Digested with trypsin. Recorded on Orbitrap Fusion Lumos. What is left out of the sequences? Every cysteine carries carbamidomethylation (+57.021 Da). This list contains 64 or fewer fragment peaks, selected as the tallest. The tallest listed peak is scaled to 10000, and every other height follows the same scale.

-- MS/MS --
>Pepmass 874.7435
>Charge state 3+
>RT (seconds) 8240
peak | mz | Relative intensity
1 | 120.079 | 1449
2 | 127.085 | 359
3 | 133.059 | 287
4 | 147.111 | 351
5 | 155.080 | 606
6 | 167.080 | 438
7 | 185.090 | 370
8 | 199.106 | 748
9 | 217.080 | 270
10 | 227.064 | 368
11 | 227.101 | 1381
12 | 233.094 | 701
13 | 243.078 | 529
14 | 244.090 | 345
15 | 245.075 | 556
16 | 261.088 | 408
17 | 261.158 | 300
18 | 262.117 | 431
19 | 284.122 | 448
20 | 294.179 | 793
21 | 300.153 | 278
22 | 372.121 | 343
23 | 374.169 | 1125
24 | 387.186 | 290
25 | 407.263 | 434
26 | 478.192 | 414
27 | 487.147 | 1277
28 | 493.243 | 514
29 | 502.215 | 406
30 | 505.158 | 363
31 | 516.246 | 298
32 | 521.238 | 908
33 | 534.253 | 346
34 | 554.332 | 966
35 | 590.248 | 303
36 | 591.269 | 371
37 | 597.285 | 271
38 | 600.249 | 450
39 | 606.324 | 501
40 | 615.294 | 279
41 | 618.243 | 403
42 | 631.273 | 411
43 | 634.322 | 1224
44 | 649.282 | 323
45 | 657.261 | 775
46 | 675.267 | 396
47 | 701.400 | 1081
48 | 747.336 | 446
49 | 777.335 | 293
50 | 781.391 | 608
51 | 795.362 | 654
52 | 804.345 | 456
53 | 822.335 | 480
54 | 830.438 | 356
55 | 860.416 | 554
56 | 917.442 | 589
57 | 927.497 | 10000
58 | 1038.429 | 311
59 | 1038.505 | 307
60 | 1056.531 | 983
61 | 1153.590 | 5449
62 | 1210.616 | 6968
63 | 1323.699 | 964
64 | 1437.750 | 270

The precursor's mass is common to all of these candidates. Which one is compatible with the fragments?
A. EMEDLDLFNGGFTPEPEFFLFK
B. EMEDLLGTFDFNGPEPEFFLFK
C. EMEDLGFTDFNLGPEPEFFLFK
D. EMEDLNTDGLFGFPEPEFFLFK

C

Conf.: near certain, 99%
What each peak is:
147.111 → y1
294.179 → y2
407.263 → y3
554.332 → y4
701.400 → y5
830.438 → y6
927.497 → y7
1056.531 → y8
1153.590 → y9
1210.616 → y10
1323.699 → y11
1437.750 → y12
261.088 → b2
505.158 → b4
618.243 → b5
675.267 → b6
822.335 → b7
1038.429 → b9
243.078 → b2-H2O
372.121 → b3-H2O
487.147 → b4-H2O
657.261 → b6-H2O
233.094 → a2
590.248 → a5
127.085 → internal GP-CO
155.080 → internal GP
199.106 → internal PE-CO
217.080 → internal TD
227.064 → internal ED-H2O
227.101 → internal PE
245.075 → internal ED
261.158 → internal FL
262.117 → internal FN
284.122 → internal GPE
374.169 → internal PEF
478.192 → internal TDFN
521.238 → internal PEFF
634.322 → internal PEFFL
747.336 → internal PEPEFF
781.391 → internal PEFFLF
120.079 → F immonium